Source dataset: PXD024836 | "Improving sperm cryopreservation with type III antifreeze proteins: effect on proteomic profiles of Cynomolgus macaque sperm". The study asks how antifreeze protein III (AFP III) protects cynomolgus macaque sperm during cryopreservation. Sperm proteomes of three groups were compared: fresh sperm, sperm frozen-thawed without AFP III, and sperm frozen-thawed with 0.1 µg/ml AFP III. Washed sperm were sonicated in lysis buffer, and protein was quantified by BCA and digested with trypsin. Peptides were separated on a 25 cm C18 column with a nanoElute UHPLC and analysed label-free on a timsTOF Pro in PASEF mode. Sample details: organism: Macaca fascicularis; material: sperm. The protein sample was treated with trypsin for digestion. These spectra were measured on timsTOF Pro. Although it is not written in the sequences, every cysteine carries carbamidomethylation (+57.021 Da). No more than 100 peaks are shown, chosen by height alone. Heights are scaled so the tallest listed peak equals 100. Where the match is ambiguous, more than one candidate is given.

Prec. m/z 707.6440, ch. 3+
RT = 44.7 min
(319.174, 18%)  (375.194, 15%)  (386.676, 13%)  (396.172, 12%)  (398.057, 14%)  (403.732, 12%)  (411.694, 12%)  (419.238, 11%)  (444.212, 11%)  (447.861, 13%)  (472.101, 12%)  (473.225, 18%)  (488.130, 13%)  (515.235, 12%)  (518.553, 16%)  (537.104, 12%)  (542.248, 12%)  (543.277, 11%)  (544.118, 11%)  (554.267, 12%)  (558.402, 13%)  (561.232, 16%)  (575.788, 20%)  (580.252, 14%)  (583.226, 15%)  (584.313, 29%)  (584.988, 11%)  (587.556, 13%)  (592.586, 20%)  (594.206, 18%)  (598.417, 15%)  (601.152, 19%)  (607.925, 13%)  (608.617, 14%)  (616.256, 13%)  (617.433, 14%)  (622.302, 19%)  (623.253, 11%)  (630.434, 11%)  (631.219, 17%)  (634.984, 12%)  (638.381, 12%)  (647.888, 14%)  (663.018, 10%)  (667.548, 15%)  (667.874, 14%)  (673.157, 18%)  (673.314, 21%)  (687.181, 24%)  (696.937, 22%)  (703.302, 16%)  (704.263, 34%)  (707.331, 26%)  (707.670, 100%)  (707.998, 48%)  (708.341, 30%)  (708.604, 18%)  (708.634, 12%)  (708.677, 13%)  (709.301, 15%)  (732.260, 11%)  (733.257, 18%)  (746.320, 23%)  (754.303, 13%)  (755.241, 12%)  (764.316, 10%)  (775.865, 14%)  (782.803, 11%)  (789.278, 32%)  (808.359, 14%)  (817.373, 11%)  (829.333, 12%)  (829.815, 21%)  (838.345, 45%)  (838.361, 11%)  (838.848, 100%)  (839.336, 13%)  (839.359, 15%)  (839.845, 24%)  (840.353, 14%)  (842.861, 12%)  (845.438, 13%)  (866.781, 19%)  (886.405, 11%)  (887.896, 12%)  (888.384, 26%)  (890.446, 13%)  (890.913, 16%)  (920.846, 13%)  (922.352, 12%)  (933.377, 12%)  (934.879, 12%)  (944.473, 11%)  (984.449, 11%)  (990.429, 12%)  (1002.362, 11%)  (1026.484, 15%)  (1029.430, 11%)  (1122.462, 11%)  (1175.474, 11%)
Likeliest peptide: AAGFVPDDCPFGPVEDYHK (confidence 0.90)
PTMs: only the fixed ones
Calculated monoisotopic mass: 2119.9309 Da
Mass error: -9.8 ppm
Share of listed intensity explained: 3%
Bonds covered: 4 of 18
Peak assignments: 444.212 is y7++, 838.361 is y14++, 887.896 is y15++, 933.377 is b9